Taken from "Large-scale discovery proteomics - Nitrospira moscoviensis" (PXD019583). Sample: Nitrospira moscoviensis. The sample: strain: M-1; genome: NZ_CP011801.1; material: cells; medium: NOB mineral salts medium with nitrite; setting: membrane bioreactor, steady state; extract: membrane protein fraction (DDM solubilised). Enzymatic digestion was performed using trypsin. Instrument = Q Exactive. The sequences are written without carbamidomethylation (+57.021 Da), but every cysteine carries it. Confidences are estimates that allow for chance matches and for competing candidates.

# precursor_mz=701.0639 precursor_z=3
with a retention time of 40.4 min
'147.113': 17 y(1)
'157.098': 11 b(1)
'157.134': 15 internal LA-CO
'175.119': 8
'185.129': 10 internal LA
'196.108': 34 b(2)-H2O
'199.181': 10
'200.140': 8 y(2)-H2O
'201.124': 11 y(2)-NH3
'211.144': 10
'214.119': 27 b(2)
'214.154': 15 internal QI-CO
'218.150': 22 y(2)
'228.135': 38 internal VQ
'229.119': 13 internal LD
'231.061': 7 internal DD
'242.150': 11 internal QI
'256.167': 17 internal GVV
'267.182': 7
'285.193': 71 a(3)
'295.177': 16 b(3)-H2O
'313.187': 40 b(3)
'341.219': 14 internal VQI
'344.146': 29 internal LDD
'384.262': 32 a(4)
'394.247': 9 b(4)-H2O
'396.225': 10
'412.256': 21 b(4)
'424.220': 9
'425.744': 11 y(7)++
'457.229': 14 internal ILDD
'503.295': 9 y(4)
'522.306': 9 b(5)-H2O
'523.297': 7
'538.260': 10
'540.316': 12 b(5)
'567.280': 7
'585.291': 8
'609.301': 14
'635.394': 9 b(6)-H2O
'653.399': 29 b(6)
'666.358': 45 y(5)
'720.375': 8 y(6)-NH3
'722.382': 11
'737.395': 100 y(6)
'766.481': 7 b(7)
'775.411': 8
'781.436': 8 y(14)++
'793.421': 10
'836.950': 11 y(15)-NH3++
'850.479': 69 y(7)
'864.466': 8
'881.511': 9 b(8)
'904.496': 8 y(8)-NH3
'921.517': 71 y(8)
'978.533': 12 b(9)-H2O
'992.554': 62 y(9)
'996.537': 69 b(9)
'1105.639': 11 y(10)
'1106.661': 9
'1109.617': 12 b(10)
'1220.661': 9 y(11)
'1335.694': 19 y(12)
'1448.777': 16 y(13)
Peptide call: [+27.9949]-KGVVQILDDLAALAYREAK
Confidence in the match: fairly confident
Precursor error: +5.7 ppm
Matched intensity: 89%
Protein match: Viral histone-like protein (hupB, A0A0K2GIF8)
Residues: 23-41
Species: Nitrospira moscoviensis
Precursor neutral mass: 2100.170 Da